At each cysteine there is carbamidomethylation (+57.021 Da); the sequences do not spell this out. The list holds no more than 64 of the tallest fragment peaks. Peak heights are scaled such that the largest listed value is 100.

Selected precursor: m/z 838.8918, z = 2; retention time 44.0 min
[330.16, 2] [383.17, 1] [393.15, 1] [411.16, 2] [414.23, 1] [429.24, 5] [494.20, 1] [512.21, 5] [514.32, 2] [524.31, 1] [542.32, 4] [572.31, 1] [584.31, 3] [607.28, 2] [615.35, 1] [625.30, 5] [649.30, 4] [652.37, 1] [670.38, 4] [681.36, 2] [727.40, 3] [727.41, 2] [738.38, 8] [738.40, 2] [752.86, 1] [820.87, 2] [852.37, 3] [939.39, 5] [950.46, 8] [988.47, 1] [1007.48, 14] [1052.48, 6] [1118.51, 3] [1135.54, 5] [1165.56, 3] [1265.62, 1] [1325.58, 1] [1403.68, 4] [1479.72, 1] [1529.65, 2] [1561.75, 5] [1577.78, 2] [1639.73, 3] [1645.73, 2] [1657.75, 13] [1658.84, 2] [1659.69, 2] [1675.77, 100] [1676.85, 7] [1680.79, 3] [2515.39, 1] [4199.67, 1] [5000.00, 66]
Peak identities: y7 = 852.37, y8 = 939.39, y9 = 1052.48, y10 = 1165.56, y12 = 1403.68, y13 2+ = 752.86, y14 = 1561.75, b4 = 411.16, b5 = 512.21, b6 = 625.30, b7 = 738.38, b4-H2O = 393.15, b5-H2O = 494.20, b6-H2O = 607.28, a4 = 383.17
Candidates, best first:
1. DGTHTIISGCESPFR	confident, 99%
Calculated mass: 1675.7624 Da
Precursor mass error: +4.0 ppm
Intensity explained: 16%
Cleavages seen: 8 of 14
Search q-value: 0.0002
Precursor neutral mass: 1675.769 Da
Order taken from the database: G9-R15

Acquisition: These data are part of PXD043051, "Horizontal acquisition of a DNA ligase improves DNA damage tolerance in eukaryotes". The sample was prepared from Adineta vaga. Conditions of this sample: material: whole animal soluble protein extract. Protein cleavage by trypsin. Data acquired on timsTOF Pro.